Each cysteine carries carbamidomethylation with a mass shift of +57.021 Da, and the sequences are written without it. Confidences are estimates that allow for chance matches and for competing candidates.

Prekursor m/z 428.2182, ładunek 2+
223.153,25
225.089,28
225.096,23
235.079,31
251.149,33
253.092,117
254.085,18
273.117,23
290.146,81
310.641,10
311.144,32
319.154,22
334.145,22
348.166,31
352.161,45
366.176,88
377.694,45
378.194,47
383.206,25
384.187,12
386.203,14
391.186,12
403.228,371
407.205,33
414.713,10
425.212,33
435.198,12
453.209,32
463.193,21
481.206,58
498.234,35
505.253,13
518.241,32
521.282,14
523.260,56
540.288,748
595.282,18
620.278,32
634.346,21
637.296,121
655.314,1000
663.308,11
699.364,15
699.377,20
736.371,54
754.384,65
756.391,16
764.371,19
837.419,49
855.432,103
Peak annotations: 290.146: y2, 403.228: y3, 540.288: y4, 655.314: y5, 754.384: y6, 377.694: y6^2, 453.209: b4, 273.117: y2-17, 386.203: y3-17, 523.260: y4-17, 637.296: y5-18, 319.154: y5-18^2, 736.371: y6-18, 435.198: b4-18, 663.308: b6-18, 425.212: a4, 855.432: precursor, 223.153: internal HL-28, 225.096: internal DH-28, 251.149: internal HL, 253.092: internal DH, 352.161: internal VDH, 366.176: internal DHL, 481.206: internal DHLD
Proposed sequence: TVDHLDR [very strong, 99%]
Error: -3.2 ppm
Intensity explained: 84%
Source protein: TonB-dependent outer membrane channel HutA (hutA, A0A0H3CA06)
Neutral mass: 854.422 Da
Order taken from the database: D6-R7

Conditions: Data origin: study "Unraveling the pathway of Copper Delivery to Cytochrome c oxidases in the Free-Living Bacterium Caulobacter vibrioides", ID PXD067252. Species: Caulobacter vibrioides NA1000. Sample conditions: strain: NA1000; material: whole cells. Peptides were produced with trypsin as the protease. What were the spectra measured on? timsTOF Pro.